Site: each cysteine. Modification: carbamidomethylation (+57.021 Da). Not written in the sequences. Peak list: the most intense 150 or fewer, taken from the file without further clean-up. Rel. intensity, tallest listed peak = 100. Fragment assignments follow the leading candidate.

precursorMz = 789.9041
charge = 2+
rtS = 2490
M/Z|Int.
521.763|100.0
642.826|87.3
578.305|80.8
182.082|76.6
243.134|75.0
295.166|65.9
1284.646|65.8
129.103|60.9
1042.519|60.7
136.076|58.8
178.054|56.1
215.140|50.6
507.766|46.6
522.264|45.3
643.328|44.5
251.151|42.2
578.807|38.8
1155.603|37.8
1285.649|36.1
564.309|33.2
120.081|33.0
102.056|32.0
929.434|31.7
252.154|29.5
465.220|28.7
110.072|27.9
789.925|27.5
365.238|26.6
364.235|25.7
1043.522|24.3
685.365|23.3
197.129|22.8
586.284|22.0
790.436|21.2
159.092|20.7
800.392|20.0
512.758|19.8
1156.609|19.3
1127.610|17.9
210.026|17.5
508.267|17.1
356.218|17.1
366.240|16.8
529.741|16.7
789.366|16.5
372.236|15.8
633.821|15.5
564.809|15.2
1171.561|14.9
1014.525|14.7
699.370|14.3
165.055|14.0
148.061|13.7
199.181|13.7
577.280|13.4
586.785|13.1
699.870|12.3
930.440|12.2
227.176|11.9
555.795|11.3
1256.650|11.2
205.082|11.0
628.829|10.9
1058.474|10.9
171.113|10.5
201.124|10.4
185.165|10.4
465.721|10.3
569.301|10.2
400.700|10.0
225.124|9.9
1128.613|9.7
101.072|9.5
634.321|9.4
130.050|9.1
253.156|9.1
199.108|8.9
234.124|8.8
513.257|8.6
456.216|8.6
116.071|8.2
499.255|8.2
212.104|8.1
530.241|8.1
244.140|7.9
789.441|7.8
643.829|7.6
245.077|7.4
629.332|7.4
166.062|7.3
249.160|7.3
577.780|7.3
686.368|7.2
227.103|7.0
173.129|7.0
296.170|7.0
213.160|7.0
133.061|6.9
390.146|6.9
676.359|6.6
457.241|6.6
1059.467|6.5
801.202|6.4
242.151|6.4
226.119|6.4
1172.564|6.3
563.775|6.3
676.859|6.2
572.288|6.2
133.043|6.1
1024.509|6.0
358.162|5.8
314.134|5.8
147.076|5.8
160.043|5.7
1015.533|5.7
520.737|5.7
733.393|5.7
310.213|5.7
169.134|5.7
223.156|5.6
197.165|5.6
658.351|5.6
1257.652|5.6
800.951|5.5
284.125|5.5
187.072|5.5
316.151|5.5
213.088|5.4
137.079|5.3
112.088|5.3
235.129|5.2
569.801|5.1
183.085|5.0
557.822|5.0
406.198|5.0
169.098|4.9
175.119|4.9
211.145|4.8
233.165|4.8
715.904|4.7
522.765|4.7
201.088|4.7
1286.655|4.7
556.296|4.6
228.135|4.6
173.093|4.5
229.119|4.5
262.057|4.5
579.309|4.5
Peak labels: {"182.082": "y1", "295.166": "y2", "372.236": "b3", "685.365": "b6", "800.392": "b7", "400.700": "b7^2", "929.434": "b8", "465.220": "b8^2", "1042.519": "b9", "521.763": "b9^2", "1155.603": "b10", "578.305": "b10^2", "1284.646": "b11", "642.826": "b11^2", "699.370": "b12^2", "406.198": "y3-H2O", "199.108": "b2-NH3", "456.216": "b8-H2O^2", "1024.509": "b9-H2O", "512.758": "b9-H2O^2", "569.301": "b10-H2O^2", "633.821": "b11-H2O^2", "1014.525": "a9", "1127.610": "a10", "1256.650": "a11", "199.181": "internal-LL-CO", "215.140": "internal-EL-CO", "225.124": "internal-EL-H2O", "227.176": "internal-LL", "243.134": "internal-EL", "244.140": "internal-SR", "245.077": "internal-DE", "314.134": "internal-PTD", "356.218": "internal-ELL", "358.162": "internal-DEL", "102.056": "Imm-E", "112.088": "Imm-R-NH3", "136.076": "Imm-Y", "137.079": "Imm-Y+i", "183.085": "y1+i", "296.170": "y2+i", "465.721": "b8^2+i", "513.257": "b9-H2O^2+i", "522.264": "b9^2+i", "522.765": "b9^2+2i", "569.801": "b10-H2O^2+i", "578.807": "b10^2+i", "579.309": "b10^2+2i", "634.321": "b11-H2O^2+i", "643.328": "b11^2+i", "643.829": "b11^2+2i", "686.368": "b6+i", "699.870": "b12^2+i", "930.440": "b8+i", "1015.533": "a9+i", "1043.522": "b9+i", "1128.613": "a10+i", "1156.609": "b10+i", "1257.652": "a11+i", "1285.649": "b11+i", "1286.655": "b11+2i"}
Best hit: KSRPTDDELLELY
Certainty: near certain
Molecular formula: C69H111N17O25
Matched intensity: 57%
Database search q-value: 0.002
Neutral mass: 1577.794 Da

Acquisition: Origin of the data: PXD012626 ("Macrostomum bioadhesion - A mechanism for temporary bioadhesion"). Biological source: Macrostomum lignano. Sample details: strain: DV1; material: tail tissue; extract: deglycosylated. Peptides were produced with Lys-N as the protease. Measured on Q Exactive (HCD).